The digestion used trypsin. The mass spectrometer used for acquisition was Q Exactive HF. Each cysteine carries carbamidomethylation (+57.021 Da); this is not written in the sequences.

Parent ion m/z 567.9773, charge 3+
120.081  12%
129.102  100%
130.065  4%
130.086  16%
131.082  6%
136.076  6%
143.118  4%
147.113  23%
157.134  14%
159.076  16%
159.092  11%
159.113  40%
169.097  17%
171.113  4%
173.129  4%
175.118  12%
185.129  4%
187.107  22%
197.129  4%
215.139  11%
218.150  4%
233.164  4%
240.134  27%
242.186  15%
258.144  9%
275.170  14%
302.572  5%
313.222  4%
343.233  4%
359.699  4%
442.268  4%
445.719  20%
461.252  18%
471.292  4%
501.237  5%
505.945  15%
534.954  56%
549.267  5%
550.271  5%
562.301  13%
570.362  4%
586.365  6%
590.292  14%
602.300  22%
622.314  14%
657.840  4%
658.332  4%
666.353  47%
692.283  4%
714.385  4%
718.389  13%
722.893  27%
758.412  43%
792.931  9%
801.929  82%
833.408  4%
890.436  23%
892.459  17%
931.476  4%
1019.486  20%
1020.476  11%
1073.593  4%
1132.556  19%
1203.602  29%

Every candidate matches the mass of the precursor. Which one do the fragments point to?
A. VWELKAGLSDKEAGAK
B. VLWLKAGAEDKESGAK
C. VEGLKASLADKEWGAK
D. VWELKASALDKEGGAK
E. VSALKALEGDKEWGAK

Best fit: E
Series b and y, matched ions: 5 for A, 5 for B, 10 for C, 5 for D and 22 for E.

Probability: 99%
Annotation: 147.113 y1 +K, 218.150 y2 +A, 275.170 y3 +G, 461.252 y4 +W, 590.292 y5 +E, 718.389 y6 +K, 359.699 y6(2+), 833.408 y7 +D, 890.436 y8 +G, 445.719 y8(2+), 1019.486 y9 +E, 1132.556 y10 +L, 1203.602 y11 +A, 602.300 y11(2+), 666.353 y12(2+) +K, 722.893 y13(2+) +L, 758.412 y14(2+) +A, 505.945 y14(3+), 801.929 y15(2+) +S, 534.954 y15(3+), 187.107 b2 +VS, 258.144 b3 +A, 570.362 b6 +LKA, 714.385 b13(2+), 129.102 y1-18, 130.086 y1-17, 501.237 y9-18(2+), 657.840 y12-17(2+), 792.931 y15-18(2+), 169.097 b2-18, 240.134 b3-18, 159.113 a2, 562.301 p-17(3+), 131.082 int(SA-28), 157.134 int(AL-28), 159.076 int(SA), 185.129 int(AL), 242.186 int(LK), 313.222 int(ALK), 442.268 int(KALE), 159.092 immonium W